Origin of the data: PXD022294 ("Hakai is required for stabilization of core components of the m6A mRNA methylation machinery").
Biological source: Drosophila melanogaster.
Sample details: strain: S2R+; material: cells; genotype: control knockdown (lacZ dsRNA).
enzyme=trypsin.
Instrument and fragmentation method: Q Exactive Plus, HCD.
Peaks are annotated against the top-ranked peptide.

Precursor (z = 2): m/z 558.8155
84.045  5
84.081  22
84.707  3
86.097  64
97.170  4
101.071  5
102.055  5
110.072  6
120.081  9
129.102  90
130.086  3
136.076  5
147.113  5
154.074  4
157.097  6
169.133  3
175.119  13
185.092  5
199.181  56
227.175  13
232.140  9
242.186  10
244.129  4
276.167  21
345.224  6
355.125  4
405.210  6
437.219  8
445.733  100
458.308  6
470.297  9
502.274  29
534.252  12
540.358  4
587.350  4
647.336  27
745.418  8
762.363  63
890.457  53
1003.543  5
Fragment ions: 84.045 E-H2O immonium, 84.081 K-NH3 immonium, 86.097 L/I immonium, 102.055 E immonium, 175.119 y1, 199.181 a2, 227.175 b2, 242.186 internal LK, 244.129 internal KD, 276.167 y2, 405.210 y3, 437.219 y7-NH3 2+, 445.733 y7 2+, 470.297 b4, 502.274 y8 2+, 534.252 y4, 647.336 y5, 762.363 y6, 890.457 y7, 1003.543 y8
Sequence: LLKDLEETR
Chance of being right: 99%
Modified residues: none; Formula: C48H85N13O17; Mass error: -2.0 ppm; Intensity explained: 73%; Source protein: Golgi microtubule-associated protein, isoform D (Gmap, A0A4D6K5M0); Location: 289-297; Residues the ladder does not order: none
Another precursor seems to contribute: EDQGTEILGR (2+), giving 232.140 y2, 345.224 y3, 458.308 y4, 587.350 y5, 745.418 y7